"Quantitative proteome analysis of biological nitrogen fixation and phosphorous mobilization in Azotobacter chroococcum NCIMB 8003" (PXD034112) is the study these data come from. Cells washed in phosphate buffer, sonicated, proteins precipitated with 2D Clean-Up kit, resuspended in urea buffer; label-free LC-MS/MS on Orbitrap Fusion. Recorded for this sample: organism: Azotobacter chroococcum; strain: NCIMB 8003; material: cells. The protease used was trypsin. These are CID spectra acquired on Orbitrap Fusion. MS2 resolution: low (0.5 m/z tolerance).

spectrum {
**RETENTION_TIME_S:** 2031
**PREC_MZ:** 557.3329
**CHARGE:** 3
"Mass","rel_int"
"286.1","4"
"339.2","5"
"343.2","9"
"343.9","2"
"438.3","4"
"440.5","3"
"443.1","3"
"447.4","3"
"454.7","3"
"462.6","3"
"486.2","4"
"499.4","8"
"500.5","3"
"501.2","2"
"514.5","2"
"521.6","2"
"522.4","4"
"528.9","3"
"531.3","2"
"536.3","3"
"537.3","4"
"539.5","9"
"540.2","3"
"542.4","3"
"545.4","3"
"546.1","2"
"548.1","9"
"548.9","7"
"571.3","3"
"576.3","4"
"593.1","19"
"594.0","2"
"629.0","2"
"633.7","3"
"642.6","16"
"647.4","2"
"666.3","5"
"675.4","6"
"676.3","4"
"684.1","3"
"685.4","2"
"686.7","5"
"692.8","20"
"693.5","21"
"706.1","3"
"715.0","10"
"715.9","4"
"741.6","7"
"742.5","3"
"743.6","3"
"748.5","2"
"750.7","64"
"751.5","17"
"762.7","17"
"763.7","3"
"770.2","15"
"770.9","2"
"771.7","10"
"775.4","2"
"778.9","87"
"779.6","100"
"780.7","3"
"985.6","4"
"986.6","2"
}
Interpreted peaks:
| m/z | ion |
|---|---|
| 685.4 | y6 |
| 343.2 | y6(2+) |
| 542.4 | y9(2+) |
| 593.1 | y10(2+) |
| 642.6 | y11(2+) |
| 692.8 | y12(2+) |
| 750.7 | y13(2+) |
| 778.9 | y14(2+) |
| 286.1 | b3 |
| 486.2 | b5 |
| 985.6 | b9 |
| 762.7 | b14(2+) |
| 986.6 | b9 13C |
Plausible peptides:
1) IGDTVTIRETRPLAK (confidence 99%)
Modified residues: none
Molecular formula: C72H128N22O23
Monoisotopic mass: 1668.9523 Da
Error: +14.7 ppm
Bond coverage: 8 of 14
Order not fixed by the main ion series: I7-E9, T10-A14